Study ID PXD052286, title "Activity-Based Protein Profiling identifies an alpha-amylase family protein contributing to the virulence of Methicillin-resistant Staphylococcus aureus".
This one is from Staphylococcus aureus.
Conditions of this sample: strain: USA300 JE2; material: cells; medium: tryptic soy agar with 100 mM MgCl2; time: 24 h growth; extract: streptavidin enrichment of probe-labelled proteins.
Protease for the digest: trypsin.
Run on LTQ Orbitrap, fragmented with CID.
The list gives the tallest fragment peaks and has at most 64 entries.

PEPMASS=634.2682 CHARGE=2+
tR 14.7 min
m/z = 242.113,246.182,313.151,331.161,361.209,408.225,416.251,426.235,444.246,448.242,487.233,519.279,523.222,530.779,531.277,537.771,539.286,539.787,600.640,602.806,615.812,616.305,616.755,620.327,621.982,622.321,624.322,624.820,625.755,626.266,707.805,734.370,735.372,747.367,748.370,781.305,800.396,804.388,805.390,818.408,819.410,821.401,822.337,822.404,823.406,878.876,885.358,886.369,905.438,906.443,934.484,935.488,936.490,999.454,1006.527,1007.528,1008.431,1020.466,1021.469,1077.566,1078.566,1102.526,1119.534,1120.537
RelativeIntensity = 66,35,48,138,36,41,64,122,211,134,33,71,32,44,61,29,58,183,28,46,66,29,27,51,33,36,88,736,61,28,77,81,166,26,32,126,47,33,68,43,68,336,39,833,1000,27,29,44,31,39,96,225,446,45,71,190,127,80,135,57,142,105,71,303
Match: MQNIEEDTC(+57.02)K (confidence 90%)
Modifications: carbamidomethylation on C9; Calculated mass: 1266.5220 Da; Precursor mass error: -0.2 ppm; Cleavages seen: 3 of 9; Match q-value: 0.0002; Protein match: Protein translocase subunit SecA 1 (secA1, Q99VM2); Protein positions: 767-776; Taxon: Staphylococcus aureus; Precursor neutral mass: 1266.522 Da; Stretches of unproven order: M1-Q2, N3-I4, D7-K10
Ions assigned:
523.222  y_4
781.305  y_6
1008.431  y_8
487.233  b_4
625.755  precursor-NH3++